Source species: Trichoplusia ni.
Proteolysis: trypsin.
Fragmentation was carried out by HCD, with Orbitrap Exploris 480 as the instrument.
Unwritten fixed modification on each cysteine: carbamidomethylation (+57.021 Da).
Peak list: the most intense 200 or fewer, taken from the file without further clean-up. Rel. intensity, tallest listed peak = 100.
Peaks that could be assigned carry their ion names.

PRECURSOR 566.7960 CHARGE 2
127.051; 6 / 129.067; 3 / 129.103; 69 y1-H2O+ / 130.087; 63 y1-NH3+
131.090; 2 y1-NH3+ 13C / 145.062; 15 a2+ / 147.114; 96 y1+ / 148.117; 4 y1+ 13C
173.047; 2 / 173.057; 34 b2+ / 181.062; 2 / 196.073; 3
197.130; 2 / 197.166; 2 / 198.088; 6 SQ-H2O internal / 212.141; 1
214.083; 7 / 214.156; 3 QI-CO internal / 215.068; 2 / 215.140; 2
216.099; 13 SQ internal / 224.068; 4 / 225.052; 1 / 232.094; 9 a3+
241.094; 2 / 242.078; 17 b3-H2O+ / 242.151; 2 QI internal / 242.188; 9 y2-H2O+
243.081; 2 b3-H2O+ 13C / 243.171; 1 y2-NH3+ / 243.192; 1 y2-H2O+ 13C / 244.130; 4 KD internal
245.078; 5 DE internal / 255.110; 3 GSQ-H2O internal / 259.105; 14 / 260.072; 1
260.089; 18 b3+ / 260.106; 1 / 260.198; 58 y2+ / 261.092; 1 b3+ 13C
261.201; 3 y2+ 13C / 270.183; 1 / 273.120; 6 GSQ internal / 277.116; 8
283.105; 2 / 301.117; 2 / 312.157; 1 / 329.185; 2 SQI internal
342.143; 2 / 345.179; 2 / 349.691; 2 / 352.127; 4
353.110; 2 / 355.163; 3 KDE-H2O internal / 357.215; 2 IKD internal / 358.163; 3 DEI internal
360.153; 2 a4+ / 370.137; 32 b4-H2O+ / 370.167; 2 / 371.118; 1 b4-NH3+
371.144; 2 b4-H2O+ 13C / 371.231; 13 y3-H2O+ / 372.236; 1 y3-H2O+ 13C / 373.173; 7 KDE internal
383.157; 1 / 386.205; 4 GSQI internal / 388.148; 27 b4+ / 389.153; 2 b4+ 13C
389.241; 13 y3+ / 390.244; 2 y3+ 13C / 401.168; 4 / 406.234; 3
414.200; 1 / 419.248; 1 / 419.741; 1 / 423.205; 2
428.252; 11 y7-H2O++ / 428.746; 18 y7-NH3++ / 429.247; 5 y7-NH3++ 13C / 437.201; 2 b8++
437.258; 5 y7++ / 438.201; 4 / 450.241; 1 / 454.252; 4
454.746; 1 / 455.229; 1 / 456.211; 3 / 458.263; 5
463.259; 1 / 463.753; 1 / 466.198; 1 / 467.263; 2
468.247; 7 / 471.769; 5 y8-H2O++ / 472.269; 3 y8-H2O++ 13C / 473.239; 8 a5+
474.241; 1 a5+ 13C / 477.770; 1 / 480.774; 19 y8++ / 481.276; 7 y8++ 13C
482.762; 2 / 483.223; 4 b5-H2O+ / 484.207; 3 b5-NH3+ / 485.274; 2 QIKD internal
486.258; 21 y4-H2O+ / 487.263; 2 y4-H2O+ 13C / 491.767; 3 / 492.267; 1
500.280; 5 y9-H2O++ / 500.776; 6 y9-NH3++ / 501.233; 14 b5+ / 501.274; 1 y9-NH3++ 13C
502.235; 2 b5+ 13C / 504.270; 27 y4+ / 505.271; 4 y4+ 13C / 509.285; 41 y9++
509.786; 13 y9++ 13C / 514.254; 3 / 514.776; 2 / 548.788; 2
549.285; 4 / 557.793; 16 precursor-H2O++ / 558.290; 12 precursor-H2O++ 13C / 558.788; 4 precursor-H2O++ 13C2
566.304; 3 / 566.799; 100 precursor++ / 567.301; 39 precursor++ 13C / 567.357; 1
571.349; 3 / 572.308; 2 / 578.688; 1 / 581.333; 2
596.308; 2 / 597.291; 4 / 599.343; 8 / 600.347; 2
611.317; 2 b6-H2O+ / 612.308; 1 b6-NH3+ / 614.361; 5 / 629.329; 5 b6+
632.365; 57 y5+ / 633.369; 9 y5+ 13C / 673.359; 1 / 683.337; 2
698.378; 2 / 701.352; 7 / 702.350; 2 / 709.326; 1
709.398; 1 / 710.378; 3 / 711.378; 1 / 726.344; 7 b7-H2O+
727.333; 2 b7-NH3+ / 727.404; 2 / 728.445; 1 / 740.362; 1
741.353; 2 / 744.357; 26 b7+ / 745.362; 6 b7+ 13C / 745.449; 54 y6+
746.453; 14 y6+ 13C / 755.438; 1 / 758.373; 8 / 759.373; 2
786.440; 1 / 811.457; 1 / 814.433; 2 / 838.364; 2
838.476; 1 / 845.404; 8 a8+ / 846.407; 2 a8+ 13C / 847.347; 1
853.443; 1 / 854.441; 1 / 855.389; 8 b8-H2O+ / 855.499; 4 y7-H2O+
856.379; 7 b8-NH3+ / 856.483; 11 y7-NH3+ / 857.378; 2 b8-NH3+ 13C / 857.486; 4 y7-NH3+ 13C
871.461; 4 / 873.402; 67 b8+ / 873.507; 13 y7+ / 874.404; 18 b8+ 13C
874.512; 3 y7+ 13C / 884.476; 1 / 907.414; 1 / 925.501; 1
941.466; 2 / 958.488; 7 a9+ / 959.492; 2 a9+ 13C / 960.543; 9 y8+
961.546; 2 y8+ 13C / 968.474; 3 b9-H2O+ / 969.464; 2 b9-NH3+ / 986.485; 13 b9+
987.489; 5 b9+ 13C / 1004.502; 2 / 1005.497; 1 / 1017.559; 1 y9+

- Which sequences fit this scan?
  DGSQIKDEIK
Confidence in the match: almost certain, 99%

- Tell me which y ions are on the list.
  y1, y2, y3, y4, y5, y6, y7, y8 and y9.

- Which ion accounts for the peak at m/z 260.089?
  The peak at m/z 260.089 is the ion b3+, which here means the first 3 residues (DGS), charge 1+.